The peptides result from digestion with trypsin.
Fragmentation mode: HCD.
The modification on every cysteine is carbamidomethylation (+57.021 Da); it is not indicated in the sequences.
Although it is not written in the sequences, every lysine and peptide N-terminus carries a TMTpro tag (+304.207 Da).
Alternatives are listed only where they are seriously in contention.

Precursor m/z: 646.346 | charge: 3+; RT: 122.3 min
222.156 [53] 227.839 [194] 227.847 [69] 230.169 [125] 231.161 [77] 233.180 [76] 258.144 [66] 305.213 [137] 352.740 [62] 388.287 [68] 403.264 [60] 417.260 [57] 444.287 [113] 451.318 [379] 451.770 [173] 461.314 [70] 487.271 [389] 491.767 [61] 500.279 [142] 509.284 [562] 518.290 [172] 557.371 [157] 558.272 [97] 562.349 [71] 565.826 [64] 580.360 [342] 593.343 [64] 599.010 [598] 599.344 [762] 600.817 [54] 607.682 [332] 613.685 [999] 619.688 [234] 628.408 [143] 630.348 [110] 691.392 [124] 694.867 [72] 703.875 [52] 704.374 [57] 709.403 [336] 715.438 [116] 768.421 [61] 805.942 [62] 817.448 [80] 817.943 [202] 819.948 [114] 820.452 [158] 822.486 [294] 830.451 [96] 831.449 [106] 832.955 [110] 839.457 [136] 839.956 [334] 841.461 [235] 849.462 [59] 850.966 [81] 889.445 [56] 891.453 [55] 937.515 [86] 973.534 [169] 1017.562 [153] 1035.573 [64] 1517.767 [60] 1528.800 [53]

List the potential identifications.
RLASTS(ph)DIEEK
Est. probability: 0.95
Not ruled out: none close

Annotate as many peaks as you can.
451.318 (y1+), 580.360 (y2+), 709.403 (y3+), 822.486 (y4+), 937.515 (y5+), 461.314 (b1+), 231.161 (b1++), 417.260 (b5++), 558.272 (b7++), 562.349 (y2-H2O+), 691.392 (y3-H2O+), 557.371 (b2-NH3+), 628.408 (b3-NH3+), 715.438 (b4-NH3+), 451.770 (b6-H3PO4++), 1017.562 (b7-H3PO4+), 509.284 (b7-H3PO4++), 565.826 (b8-H3PO4++), 630.348 (b9-H3PO4++), 694.867 (b10-H3PO4++), 613.685 (prec-H3PO4+++), 305.213 (tag ion)

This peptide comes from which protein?
Protein phosphatase 1 regulatory subunit 12A (PPP1R12A, O14974), residues 504 to 514.